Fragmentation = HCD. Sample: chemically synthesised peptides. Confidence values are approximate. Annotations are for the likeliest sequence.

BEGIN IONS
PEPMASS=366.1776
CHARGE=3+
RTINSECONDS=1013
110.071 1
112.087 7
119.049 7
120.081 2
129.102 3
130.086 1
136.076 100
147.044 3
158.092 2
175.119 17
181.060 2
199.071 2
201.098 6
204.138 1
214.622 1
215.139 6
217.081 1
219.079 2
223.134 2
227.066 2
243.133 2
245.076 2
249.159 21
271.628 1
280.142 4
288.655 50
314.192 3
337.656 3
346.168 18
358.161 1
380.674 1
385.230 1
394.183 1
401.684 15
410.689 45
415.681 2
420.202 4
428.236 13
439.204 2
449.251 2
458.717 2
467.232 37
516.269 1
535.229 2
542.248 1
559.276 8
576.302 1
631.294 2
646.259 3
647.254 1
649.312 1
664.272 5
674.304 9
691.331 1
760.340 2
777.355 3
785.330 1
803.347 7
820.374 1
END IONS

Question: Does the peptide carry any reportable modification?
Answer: No, none.

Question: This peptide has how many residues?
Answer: Its length is 8 residues.

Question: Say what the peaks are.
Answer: immonium Y (136.08) | y4(2+) (288.66) | y6(2+) (410.69) | y7(2+) (467.23) | a2 (249.16) | y5(2+) (346.17) | y1 (175.12) | y6-H2O(2+) (401.68) | y3-NH3 (428.24) | y5-NH3 (674.30) | y4-NH3 (559.28) | y6-NH3 (803.35) | immonium R-NH3 (112.09) | internal IE-CO (215.14) | y4-NH3(2+) (280.14) | y2-NH3 (314.19) | y5-NH3(2+) (337.66) | internal ED (245.08) | internal ED-H2O (227.07) | internal IE (243.13) | y3(2+) (223.13) | y1-NH3 (158.09) | y7-NH3(2+) (458.72) | internal ED-CO (217.08) | internal IED (358.16) | y5 (691.33) | y3-NH3(2+) (214.62) | y4 (576.30) | y6 (820.37)

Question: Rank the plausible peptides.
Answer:
#1 YIEDMNRR | 99%

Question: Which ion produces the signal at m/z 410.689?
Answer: The ion at m/z 410.689 is y6(2+), corresponding to the last 6 residues (EDMNRR), charge 2+.

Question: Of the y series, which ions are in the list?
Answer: y1, y3, y4, y5, y6 and y7.

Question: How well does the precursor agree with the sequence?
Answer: Calculation gives m/z 366.1783, hence an error of -2.0 ppm.